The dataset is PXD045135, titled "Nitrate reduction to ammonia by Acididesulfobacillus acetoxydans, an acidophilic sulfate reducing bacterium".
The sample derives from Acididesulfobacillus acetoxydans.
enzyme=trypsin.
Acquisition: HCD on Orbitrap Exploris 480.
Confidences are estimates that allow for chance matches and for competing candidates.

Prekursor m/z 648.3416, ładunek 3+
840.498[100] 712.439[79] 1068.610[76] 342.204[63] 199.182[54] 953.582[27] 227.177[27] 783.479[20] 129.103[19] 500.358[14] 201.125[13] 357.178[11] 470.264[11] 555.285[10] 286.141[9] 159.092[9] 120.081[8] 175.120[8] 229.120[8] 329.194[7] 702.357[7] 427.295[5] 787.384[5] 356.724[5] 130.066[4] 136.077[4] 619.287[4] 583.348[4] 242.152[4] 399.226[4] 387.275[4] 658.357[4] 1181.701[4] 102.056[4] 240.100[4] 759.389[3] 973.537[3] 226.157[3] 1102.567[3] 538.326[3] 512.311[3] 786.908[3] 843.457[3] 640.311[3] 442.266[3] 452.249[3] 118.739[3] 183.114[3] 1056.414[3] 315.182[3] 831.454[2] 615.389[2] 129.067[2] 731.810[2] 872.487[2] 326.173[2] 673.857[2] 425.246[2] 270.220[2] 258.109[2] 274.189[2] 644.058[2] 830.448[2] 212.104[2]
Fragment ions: 658.357 -> y5, 759.389 -> y6 +T, 872.487 -> y7 +L, 973.537 -> y8 +T, 1102.567 -> y9 +E, 786.908 -> y13 2+, 843.457 -> y14 2+ +L, 258.109 -> b2 +EQ, 129.103 -> y1-H2O, 130.066 -> y2-NH3 2+, 240.100 -> b2-H2O, 102.056 -> a1
Potential peptides:
1. EQLEEVLETLTPREEK	0.90
PTMs: none
Elemental formula: C83H139N21O32
Calculated mass: 1941.9895 Da
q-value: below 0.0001
Neutral mass: 1942.003 Da
Stretches of unproven order: E1-Q2, E4-L7, P12-K16
Probable co-eluting peptide: LLDLGAPDIIVR [z=2] - 175.120 -> y1, 227.177 -> b2, 274.189 -> y2, 342.204 -> b3, 387.275 -> y3, 500.358 -> y4, 512.311 -> b5, 583.348 -> b6, 615.389 -> y5, 712.439 -> y6, 783.479 -> y7, 840.498 -> y8, 953.582 -> y9, 1068.610 -> y10